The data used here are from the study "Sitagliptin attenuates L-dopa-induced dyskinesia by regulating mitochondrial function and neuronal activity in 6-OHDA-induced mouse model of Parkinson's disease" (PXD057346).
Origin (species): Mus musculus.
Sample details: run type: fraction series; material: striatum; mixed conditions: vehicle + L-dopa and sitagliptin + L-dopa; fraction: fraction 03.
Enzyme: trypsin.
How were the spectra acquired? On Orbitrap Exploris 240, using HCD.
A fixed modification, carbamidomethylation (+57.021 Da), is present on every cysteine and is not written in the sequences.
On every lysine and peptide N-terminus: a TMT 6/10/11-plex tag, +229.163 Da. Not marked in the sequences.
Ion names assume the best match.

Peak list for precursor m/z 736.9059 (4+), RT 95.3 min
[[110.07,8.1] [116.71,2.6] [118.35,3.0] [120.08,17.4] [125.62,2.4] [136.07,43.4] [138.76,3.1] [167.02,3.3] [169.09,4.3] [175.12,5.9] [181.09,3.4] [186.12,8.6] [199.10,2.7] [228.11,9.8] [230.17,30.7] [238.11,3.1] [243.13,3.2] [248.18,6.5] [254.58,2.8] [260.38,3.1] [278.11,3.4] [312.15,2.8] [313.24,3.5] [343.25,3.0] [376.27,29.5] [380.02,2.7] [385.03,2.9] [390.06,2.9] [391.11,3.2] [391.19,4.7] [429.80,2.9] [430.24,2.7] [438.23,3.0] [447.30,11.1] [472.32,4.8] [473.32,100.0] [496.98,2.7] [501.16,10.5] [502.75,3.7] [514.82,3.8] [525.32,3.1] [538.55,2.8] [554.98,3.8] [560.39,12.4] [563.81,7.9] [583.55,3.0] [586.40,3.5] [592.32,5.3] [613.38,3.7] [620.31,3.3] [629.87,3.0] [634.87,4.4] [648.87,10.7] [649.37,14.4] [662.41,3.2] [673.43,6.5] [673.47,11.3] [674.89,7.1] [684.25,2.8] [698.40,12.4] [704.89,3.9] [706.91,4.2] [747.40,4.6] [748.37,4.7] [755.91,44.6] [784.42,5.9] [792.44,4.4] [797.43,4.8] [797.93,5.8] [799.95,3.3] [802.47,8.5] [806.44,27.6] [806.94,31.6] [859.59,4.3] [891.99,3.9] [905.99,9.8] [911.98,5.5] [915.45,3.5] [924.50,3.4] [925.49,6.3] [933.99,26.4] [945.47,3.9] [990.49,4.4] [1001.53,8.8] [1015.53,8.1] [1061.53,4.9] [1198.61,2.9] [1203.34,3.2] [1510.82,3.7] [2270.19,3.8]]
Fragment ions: y(1)+ at 376.27, y(2)+ at 473.32, y(3)+ at 586.40, y(4)+ at 673.43, y(5)+ at 802.47, b(4)+ at 613.38, b(8)++ at 563.81, b(9)++ at 592.32, b(10)++ at 648.87, b(11)++ at 698.40, b(12)+ at 1510.82, b(12)++ at 755.91, b(13)++ at 806.44, b(16)++ at 933.99, b(17)++ at 1015.53, b(12)-NH3++ at 747.40, b(13)-H2O++ at 797.43, b(13)-NH3++ at 797.93, b(16)-NH3++ at 925.49, internal TP-H2O at 181.09, internal TP at 199.10, internal IE at 243.13, imm Y at 136.07, whole tag at 230.17, b(10)++ M+1 at 649.37, b(13)++ M+1 at 806.94
ID: AALQERLDGLVDTPTGYIESLPK
Match confidence: secure, 99%
Explained intensity: 59%; Cleavages seen: 14 of 22; Species: Mus musculus; Residues the ladder does not order: A1-Q4, E5-D8, P14-G16